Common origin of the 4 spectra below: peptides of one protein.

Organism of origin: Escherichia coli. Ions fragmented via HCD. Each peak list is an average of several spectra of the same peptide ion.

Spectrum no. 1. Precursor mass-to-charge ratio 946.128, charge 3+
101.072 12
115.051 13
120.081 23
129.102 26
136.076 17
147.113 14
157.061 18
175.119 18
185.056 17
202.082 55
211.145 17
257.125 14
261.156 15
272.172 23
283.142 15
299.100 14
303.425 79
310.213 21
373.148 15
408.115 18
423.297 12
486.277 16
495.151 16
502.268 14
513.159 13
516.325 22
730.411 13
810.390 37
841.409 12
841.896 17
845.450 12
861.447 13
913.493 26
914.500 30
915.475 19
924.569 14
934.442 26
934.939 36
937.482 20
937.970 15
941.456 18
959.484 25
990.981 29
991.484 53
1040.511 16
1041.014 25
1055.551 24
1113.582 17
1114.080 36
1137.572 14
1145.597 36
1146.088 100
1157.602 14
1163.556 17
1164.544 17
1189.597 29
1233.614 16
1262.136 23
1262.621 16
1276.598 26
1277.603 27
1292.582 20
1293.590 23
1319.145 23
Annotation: 147.11 -> y1 +K | 261.16 -> y3 +GG | 516.33 -> y5 +RV | 730.41 -> y7 +VD | 845.45 -> y8 +D | 959.48 -> y9 +N | 1163.56 -> y11 +GM(+15.99) | 841.41 -> y15^2 | 934.44 -> y16^2 +W | 990.98 -> y17^2 +L | 1040.51 -> y18^2 +V | 1145.60 -> y20^2 +PL | 202.08 -> b2 +SN | 373.15 -> b4 +NG | 129.10 -> y1-H2O | 1113.58 -> y20-CH4SO^2 | 185.06 -> b2-NH3 | 299.10 -> b3-NH3 | 1137.57 -> b11-H2O | 310.21 -> internal PLV | 423.30 -> internal PLVL | 101.07 -> immonium Q | 136.08 -> immonium Y | 841.90 -> y15^2 isotope | 934.94 -> y16^2 isotope | 991.48 -> y17^2 isotope | 1041.01 -> y18^2 isotope | 1114.08 -> y20-CH4SO^2 isotope | 1164.54 -> y11 isotope
Interpretation: SNNGSSPLVLWYNQLGM(+15.99)NDVDRVGGK
ID confidence: very strong
Close rivals: none in contention

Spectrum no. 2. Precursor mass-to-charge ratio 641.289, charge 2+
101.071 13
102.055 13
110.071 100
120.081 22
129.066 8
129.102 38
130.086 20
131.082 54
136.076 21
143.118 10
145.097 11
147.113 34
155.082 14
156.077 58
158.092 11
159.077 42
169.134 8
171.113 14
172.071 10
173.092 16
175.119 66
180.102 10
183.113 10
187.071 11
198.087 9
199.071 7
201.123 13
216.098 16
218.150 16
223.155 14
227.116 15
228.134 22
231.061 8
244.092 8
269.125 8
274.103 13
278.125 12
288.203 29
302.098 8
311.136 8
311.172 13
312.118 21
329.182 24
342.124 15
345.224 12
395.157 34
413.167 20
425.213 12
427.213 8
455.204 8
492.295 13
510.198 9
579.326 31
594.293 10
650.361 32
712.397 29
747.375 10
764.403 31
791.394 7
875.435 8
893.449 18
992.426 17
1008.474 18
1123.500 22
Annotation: 175.12 -> y1 +R | 345.22 -> y3 +AV | 492.30 -> y4 +F | 579.33 -> y5 +S | 650.36 -> y6 +A | 764.40 -> y7 +N | 893.45 -> y8 +E | 1008.47 -> y9 +D | 1123.50 -> y10 +D | 159.08 -> b2 +SA | 274.10 -> b3 +D | 158.09 -> y1-NH3 | 747.38 -> y7-NH3 | 875.44 -> y8-H2O | 131.08 -> a2 | 302.10 -> internal ADD | 102.06 -> immonium E | 120.08 -> immonium F
Interpretation: SADDENASFAVR
ID confidence: very strong
Close rivals: none in contention

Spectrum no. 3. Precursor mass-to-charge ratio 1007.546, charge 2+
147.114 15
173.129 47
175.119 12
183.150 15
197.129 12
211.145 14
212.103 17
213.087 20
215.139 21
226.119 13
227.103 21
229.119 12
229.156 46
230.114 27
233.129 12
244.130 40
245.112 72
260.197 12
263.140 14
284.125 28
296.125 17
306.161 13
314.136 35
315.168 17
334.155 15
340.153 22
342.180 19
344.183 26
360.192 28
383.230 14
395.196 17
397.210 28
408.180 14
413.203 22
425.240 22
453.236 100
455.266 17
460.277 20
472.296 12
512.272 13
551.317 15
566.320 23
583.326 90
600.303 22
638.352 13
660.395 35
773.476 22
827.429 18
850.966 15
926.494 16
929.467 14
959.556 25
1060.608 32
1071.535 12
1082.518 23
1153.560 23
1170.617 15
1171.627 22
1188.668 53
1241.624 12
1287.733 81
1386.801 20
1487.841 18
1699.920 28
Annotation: 147.11 -> y1 +K | 260.20 -> y2 +L | 460.28 -> y4 +AE | 660.40 -> y6 +SL | 773.48 -> y7 +L | 959.56 -> y8 +W | 1060.61 -> y9 +T | 1188.67 -> y10 +Q | 1287.73 -> y11 +V | 1386.80 -> y12 +V | 1487.84 -> y13 +T | 1699.92 -> y15 +PD | 315.17 -> b3 +SLN | 1241.62 -> b11 | 1171.63 -> y10-NH3 | 395.20 -> b4-NH3 | 173.13 -> a2 | 296.13 -> internal PDT-H2O | 314.14 -> internal PDT | 413.20 -> internal PDTV | 512.27 -> internal PDTVV
Interpretation: SLNPDTVVQTWLSLAELK
ID confidence: very strong
Close rivals: none in contention

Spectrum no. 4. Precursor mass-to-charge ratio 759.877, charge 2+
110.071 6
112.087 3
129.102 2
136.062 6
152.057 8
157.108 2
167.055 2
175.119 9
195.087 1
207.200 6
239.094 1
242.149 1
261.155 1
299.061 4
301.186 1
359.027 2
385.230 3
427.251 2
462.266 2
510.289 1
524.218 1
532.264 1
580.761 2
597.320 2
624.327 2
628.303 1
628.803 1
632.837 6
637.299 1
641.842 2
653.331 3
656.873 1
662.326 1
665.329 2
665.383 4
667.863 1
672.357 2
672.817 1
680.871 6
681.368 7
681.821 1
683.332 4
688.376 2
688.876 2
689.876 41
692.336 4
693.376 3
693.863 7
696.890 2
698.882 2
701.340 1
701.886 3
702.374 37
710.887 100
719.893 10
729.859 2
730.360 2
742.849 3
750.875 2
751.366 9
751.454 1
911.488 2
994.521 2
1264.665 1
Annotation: 175.12 -> y1 +R | 751.45 -> y7 | 911.49 -> y8 +C(+57.02) | 681.82 -> y12^2 | 427.25 -> b4 | 524.22 -> b9^2 | 580.76 -> b10^2 +I | 637.30 -> b11^2 +I | 672.82 -> b12^2 +A | 157.11 -> y1-H2O | 994.52 -> y9-H3PO4 | 1264.67 -> y12-H3PO4 | 632.84 -> y12-H3PO4^2 | 510.29 -> b5-H3PO4 | 628.30 -> b11-H2O^2 | 710.89 -> prec-H3PO4^2 | 750.88 -> prec-H2O^2 | 751.37 -> prec-NH3^2 | 110.07 -> immonium H | 112.09 -> immonium R-NH3 | 628.80 -> b11-H2O^2 isotope
Interpretation: RGGRT(+79.97)C(+57.02)HAAIIAR
ID confidence: very strong
Close rivals: none in contention

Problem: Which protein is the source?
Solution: Phosphoenolpyruvate synthase (ppsA, P23538).

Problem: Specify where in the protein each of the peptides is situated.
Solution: SNNGSSPLVLWYNQLGMNDVDRVGGK (2-27), SADDENASFAVR (116-127), RGGRTCHAAIIAR (415-427), SLNPDTVVQTWLSLAELK (774-791).

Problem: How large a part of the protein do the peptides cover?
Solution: Coverage 9% (69/792 residues).